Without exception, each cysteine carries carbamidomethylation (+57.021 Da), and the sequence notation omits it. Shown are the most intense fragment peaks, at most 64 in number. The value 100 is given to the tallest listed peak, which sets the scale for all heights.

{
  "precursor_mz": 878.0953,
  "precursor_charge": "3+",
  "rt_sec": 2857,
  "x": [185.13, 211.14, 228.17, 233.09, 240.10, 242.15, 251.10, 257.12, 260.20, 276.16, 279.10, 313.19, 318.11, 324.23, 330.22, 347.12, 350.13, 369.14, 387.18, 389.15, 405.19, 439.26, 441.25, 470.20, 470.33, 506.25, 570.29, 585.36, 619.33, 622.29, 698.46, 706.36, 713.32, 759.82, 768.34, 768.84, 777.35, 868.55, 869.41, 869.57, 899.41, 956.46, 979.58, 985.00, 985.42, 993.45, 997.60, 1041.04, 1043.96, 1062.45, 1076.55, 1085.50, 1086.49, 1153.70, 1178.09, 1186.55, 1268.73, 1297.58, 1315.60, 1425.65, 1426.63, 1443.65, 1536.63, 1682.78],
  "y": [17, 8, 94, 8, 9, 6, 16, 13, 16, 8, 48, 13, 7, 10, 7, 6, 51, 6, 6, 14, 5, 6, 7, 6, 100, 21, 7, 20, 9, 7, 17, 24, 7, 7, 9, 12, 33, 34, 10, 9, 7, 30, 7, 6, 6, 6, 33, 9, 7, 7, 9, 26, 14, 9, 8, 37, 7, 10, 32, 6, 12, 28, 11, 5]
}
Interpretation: YDAMALGNHEFDN(+0.98)GVEGLIDPLLK (confidence 90%); else YDAMALGN(+0.98)HEFDNGVEGLIDPLLK (confidence 5%)
These differ only in where the modification sits.
Mass error: +4.3 ppm
Bonds covered: 13 of 23
Species: Equus caballus
Order taken from the database: Y1-D2, L6-D12, G17-L18, P21-L22, L23-K24
Peaks accounted for, taking the likeliest candidate: int ALG at 242.15 | a2 at 251.10 | y2 at 260.20 | b2 at 279.10 | int DAM at 318.11 | int PLL at 324.23 | b3 at 350.13 | int LIDP at 439.26 | y4 at 470.33 | y5 at 585.36 | y6 at 698.46 | y8 at 868.55 | y9-H2O at 979.58 | y9 at 997.60 | y19++ at 1041.04 | y20++ at 1076.55 | y11 at 1153.70 | y12 at 1268.73 | b14 at 1536.63

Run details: Taxonomy: Equus caballus. The proteins had been digested by trypsin. For these measurements the instrument was Q Exactive HF and fragmentation was done by HCD.